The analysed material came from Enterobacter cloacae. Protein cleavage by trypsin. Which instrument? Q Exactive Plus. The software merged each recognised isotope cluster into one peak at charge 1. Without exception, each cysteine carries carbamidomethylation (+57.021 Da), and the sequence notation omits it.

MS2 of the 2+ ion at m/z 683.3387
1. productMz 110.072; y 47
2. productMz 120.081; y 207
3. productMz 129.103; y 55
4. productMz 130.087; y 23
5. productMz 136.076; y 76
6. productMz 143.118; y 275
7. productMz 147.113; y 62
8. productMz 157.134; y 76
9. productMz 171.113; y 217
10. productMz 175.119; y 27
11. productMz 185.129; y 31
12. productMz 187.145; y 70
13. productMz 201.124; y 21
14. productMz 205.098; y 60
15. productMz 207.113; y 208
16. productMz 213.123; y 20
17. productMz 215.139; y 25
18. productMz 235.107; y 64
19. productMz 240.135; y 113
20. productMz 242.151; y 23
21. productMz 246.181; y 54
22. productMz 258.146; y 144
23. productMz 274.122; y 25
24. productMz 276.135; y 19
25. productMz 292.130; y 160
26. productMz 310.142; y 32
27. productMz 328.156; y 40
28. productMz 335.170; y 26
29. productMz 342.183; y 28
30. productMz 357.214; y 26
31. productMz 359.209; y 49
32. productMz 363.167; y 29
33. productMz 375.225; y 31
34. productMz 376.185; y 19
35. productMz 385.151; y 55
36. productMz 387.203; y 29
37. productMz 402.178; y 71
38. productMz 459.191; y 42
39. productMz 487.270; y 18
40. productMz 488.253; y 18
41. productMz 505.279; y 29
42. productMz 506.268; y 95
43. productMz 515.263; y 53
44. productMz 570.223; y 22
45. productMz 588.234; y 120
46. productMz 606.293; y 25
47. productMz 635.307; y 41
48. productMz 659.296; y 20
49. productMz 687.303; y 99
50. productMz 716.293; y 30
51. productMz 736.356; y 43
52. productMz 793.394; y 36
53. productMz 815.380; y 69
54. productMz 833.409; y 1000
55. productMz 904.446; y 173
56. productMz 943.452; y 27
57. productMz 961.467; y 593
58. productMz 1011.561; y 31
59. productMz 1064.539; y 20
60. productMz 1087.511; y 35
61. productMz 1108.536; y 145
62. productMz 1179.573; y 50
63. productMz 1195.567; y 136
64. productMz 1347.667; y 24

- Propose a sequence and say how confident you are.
  GLSFGAPTEMEVK - 99%

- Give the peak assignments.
  147.11 is y1; 246.18 is y2; 375.23 is y3; 506.27 is y4; 635.31 is y5; 736.36 is y6; 833.41 is y7; 904.45 is y8; 961.47 is y9; 1108.54 is y10; 1195.57 is y11; 171.11 is b2; 258.15 is b3; 129.10 is y1-H2O; 130.09 is y1-NH3; 357.21 is y3-H2O; 488.25 is y4-H2O; 943.45 is y9-H2O; 240.14 is b3-H2O; 387.20 is b4-H2O; 515.26 is b6-H2O; 143.12 is a2; 201.12 is internal LS; 205.10 is internal FG; 207.11 is internal SF-CO; 235.11 is internal SF; 276.14 is internal FGA; 292.13 is internal SFG; 363.17 is internal SFGA; 459.19 is internal PTEM; 588.23 is internal PTEME; 687.30 is internal PTEMEV; 120.08 is immonium F

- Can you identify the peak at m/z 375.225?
  For m/z 375.225, the assignment is y3: the last 3 residues (EVK), charge 1+.

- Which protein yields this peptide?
  Glutamate-1-semialdehyde 2,1-aminomutase (hemL, A0AAW6S8Y5), residues 82 to 94.